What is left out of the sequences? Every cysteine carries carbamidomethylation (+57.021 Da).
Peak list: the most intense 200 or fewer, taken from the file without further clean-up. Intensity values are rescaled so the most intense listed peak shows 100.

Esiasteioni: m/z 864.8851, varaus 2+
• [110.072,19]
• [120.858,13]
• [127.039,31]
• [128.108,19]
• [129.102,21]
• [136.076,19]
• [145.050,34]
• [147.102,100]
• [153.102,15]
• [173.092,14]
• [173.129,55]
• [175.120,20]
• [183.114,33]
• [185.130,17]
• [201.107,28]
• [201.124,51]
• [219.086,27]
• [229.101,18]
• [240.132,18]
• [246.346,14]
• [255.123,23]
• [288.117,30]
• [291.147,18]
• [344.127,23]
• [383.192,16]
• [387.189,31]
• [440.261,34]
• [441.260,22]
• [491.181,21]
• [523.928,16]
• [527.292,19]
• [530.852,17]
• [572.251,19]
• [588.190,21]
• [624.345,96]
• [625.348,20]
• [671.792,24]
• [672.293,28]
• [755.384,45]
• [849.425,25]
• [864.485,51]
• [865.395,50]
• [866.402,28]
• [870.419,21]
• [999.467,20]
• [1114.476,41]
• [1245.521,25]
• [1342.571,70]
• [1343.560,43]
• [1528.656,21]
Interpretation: VTADPMDEDMPSPPAR (0.99)
Error: +3.6 ppm
Explained intensity: 52%
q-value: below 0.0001
Neutral mass: 1727.756 Da
Labelled peaks: 173.092 TA internal, 173.129 a2, 175.120 y1, 183.114 b2-H2O, 201.107 PM-CO internal, 201.124 b2, 229.101 PM internal, 288.117 TAD internal, 344.127 DPM internal, 387.189 b4, 440.261 y4, 527.292 y5, 624.345 y6, 625.348 y6 M+1, 671.792 y12²⁺, 672.293 y12²⁺ M+1, 755.384 y7, 870.419 y8, 999.467 y9, 1114.476 y10, 1245.521 y11, 1342.571 y12, 1528.656 y14

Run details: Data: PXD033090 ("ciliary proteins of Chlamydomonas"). Sample: Chlamydomonas reinhardtii. Recorded for this sample: strain: 21gr (CC-1690, mt+); genotype: wild type; material: cilia. The protease used was trypsin. Measured on Q Exactive HF (HCD).